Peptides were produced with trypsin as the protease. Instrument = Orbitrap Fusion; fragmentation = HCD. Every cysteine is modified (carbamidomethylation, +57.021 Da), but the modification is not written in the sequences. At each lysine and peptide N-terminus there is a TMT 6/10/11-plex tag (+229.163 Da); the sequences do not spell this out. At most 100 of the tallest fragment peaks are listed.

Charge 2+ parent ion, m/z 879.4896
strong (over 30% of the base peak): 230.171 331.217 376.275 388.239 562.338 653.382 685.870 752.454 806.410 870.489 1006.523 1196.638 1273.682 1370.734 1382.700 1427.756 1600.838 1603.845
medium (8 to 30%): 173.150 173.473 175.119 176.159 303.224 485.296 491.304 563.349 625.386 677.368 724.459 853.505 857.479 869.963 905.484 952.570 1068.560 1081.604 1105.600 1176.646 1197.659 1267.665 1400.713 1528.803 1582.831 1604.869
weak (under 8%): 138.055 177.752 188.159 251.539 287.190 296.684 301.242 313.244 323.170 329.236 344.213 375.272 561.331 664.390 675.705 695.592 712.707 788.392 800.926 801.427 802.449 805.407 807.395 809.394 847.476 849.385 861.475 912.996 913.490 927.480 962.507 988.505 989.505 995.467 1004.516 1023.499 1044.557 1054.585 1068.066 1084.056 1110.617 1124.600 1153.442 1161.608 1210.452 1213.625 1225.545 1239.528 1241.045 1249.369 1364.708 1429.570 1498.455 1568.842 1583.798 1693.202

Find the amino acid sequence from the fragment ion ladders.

The precursor has m/z 879.4896 and charge 2+, which gives a neutral mass of 1756.965 Da.

y series read C-terminus first; origin at water plus a proton (19.018):
y1 376.275: +357.257 = K(+229.16)
y2 491.304: +115.029 = D
y3 562.338: +71.034 = A
y4 677.368: +115.030 = D
y5 806.410: +129.042 = E
y6 905.484: +99.074 = V
y7 1006.523: +101.039 = T
y8 1105.600: +99.077 = V
y9 1176.646: +71.046 = A
y10 1273.682: +97.036 = P
y11 1370.734: +97.052 = P
y12 1427.756: +57.022 = G
Spacing between the final y ion and MH+: 330.22 = T with the terminal +229.16

From the N-terminus, the b series, with one proton (1.007) as its origin:
b1 331.217: +330.210 = T with the terminal +229.16
b2 388.239: +57.022 = G
b3 485.296: +97.057 = P
b5 653.382: +168.086 = a gap that could be A + P
b6 752.454: +99.072 = V
b7 853.505: +101.051 = T
b8 952.570: +99.065 = V
b9 1081.604: +129.034 = E
b10 1196.638: +115.034 = D
b11 1267.665: +71.027 = A
b12 1382.700: +115.035 = D
Delta (MH+ - H2O - last b): 357.26 = K(+229.16)

It matches TGPPAVTVEDADK, which is 1756.961 Da by calculation.

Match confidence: 99%
Fragment annotation: {"230.171": "intact tag", "376.275": "y(1)", "1196.638": "b(10)", "562.338": "y(3)", "1382.700": "b(12)", "1006.523": "y(7)", "870.489": "parent-H2O^2", "1427.756": "y(12)", "331.217": "b(1)", "388.239": "b(2)", "1273.682": "y(10)", "752.454": "b(6)", "1370.734": "y(11)", "685.870": "y(11)^2", "653.382": "b(5)", "806.410": "y(5)", "1105.600": "y(8)", "677.368": "y(4)", "853.505": "b(7)", "491.304": "y(2)", "905.484": "y(6)", "1081.604": "b(9)", "485.296": "b(3)", "303.224": "a(1)", "724.459": "a(6)", "952.570": "b(8)", "625.386": "a(5)", "1176.646": "y(9)", "1267.665": "b(11)", "323.170": "internal-GPPA", "1364.708": "b(12)-H2O", "989.505": "y(7)-NH3", "788.392": "y(5)-H2O", "988.505": "y(7)-H2O"}